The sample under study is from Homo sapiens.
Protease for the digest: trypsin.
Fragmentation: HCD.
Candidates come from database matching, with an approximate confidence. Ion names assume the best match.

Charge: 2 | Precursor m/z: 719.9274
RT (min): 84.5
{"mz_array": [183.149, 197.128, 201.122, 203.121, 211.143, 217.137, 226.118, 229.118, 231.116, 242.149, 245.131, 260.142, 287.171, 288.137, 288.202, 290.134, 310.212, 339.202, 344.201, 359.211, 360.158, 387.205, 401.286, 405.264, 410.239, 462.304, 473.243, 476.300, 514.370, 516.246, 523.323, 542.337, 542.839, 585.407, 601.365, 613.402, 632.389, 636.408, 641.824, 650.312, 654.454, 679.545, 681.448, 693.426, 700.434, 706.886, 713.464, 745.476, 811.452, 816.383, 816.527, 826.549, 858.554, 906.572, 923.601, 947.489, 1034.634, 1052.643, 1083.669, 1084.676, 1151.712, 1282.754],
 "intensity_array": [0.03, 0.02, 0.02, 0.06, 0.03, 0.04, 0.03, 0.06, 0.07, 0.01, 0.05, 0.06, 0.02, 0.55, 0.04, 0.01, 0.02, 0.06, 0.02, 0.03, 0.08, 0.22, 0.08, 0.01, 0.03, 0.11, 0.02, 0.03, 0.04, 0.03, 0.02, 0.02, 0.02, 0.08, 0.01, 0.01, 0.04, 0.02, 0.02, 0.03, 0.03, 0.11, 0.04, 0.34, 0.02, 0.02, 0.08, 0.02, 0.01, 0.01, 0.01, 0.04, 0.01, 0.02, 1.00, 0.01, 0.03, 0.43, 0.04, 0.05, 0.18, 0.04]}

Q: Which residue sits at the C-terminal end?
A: R = arginine.

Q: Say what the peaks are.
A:
* 288.202 = y2
* 401.286 = y3
* 514.370 = y4
* 585.407 = y5
* 713.464 = y6
* 826.549 = y7
* 923.601 = y8
* 462.304 = y8^2
* 1052.643 = y9
* 1151.712 = y10
* 1282.754 = y11
* 288.137 = b2
* 387.205 = b3
* 516.246 = b4
* 405.264 = y7-17^2
* 906.572 = y8-17
* 1034.634 = y9-18
* 260.142 = a2
* 359.211 = a3
* 183.149 = internal PL-28
* 201.122 = internal VE-28
* 203.121 = internal MV-28
* 211.143 = internal PL
* 229.118 = internal VE
* 231.116 = internal MV
* 242.149 = internal LQ
* 339.202 = internal PLQ
* 360.158 = internal MVE
* 410.239 = internal PLQA
* 523.323 = internal PLQAI
* 636.408 = internal PLQAIL

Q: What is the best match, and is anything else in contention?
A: [+43.0058]-LMVEPLQAILIR
Match confidence: 99%

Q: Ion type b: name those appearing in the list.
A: b2, b3 and b4.

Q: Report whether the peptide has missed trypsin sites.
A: No site was missed.

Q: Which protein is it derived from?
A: Cullin-2 (CUL2, Q13617), residues 150 to 161.

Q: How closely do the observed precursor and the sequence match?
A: The error is +1.7 ppm relative to the theoretical m/z of 719.9262.